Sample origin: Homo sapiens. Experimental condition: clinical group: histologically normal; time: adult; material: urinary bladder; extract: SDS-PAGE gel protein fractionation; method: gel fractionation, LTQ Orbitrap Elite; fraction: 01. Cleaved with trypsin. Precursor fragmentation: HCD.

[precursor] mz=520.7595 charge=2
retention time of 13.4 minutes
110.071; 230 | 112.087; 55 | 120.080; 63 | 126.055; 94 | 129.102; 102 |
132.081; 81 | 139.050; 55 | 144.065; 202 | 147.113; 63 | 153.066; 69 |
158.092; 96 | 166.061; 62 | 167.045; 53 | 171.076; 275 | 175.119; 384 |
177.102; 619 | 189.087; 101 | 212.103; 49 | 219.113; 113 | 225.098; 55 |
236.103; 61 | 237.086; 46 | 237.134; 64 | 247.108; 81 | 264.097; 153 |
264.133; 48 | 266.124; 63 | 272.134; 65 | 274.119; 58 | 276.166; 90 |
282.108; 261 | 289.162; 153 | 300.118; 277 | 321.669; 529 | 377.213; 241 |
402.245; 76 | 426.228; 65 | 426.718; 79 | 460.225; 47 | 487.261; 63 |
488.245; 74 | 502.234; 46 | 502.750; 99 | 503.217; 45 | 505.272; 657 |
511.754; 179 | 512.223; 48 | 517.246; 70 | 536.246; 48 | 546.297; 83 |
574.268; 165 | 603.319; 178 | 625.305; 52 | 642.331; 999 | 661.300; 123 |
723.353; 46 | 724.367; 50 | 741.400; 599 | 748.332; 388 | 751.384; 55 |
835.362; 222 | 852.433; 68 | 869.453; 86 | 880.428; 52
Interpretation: [+42.0106]-EQVHQTTR [confident]
Modified residues: acetylation on the N-terminus; Chemical formula: C42H69N15O16; Calculated mass: 1039.5047 Da; Bond coverage: 7 of 7; Protein: Keratin, type I cytoskeletal 17 (KRT17, Q04695); Species: Homo sapiens; Residues whose order the peaks leave open: none
Fragment matches:
110.071; 230 "imm H" | 112.087; 55 "imm R-NH3" | 120.080; 63 "?" | 126.055; 94 "?" | 129.102; 102 "?" |
132.081; 81 "?" | 139.050; 55 "?" | 144.065; 202 "a1" | 147.113; 63 "?" | 153.066; 69 "?" |
158.092; 96 "y1-NH3" | 166.061; 62 "?" | 167.045; 53 "?" | 171.076; 275 "?" | 175.119; 384 "y1" |
177.102; 619 "?" | 189.087; 101 "?" | 212.103; 49 "?" | 219.113; 113 "?" | 225.098; 55 "?" |
236.103; 61 "?" | 237.086; 46 "?" | 237.134; 64 "VH internal" | 247.108; 81 "?" | 264.097; 153 "?" |
264.133; 48 "?" | 266.124; 63 "HQ internal" | 272.134; 65 "?" | 274.119; 58 "?" | 276.166; 90 "y2" |
282.108; 261 "b2-H2O" | 289.162; 153 "?" | 300.118; 277 "b2" | 321.669; 529 "y5^2" | 377.213; 241 "y3" |
402.245; 76 "?" | 426.228; 65 "y7-H2O^2" | 426.718; 79 "y7-NH3^2" | 460.225; 47 "?" | 487.261; 63 "y4-H2O" |
488.245; 74 "y4-NH3" | 502.234; 46 "?" | 502.750; 99 "?" | 503.217; 45 "?" | 505.272; 657 "y4" |
511.754; 179 "precursor-H2O^2" | 512.223; 48 "?" | 517.246; 70 "?" | 536.246; 48 "b4" | 546.297; 83 "?" |
574.268; 165 "?" | 603.319; 178 "?" | 625.305; 52 "y5-NH3" | 642.331; 999 "y5" | 661.300; 123 "?" |
723.353; 46 "?" | 724.367; 50 "y6-NH3" | 741.400; 599 "y6" | 748.332; 388 "b6-NH3" | 751.384; 55 "?" |
835.362; 222 "?" | 852.433; 68 "y7-NH3" | 869.453; 86 "y7" | 880.428; 52 "?"